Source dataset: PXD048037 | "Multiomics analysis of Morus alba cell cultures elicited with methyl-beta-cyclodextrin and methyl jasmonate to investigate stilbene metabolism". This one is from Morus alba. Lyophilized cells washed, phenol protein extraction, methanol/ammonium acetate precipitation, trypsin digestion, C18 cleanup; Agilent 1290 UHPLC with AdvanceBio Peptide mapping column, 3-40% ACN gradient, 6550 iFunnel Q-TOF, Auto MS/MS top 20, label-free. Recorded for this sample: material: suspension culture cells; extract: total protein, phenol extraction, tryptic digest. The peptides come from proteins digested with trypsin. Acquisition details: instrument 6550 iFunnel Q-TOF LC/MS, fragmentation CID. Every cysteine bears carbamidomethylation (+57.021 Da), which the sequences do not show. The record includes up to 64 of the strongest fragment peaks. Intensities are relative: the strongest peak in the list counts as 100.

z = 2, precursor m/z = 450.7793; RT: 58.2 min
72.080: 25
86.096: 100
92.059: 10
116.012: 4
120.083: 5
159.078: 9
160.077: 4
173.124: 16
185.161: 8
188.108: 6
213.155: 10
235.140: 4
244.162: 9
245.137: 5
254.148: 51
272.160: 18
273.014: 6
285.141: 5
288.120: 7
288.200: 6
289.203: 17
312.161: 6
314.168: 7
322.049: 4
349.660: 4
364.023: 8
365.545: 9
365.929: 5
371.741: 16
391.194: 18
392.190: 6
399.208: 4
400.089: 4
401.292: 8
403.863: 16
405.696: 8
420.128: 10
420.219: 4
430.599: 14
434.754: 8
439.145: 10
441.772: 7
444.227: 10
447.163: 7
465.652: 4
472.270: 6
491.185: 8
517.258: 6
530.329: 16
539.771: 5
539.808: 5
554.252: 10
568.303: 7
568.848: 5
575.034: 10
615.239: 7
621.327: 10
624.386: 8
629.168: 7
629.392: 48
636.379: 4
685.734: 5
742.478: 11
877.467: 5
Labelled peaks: y2 +IR at 288.20, y3 +L at 401.29, y4 +E at 530.33, y5 +V at 629.39, y6 +I at 742.48, y6++ at 371.74, b2 +AS at 159.08, b3 +I at 272.16, b3-H2O at 254.15, a3 at 244.16, precursor-H2O++ at 441.77, immonium V at 72.08, immonium L/I at 86.10
Ranking:
#1 ASIVELIR | fairly confident
Modified residues: none
Molecular formula: C40H73N11O12
Theoretical neutral mass: 899.5440 Da
Error: +0.0 ppm
Matched intensity: 46%
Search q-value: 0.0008
Protein match: ATP synthase protein MI25 (atp4, A0A411GRY6)
Order not shown by the fragments: A1-S2, I7-R8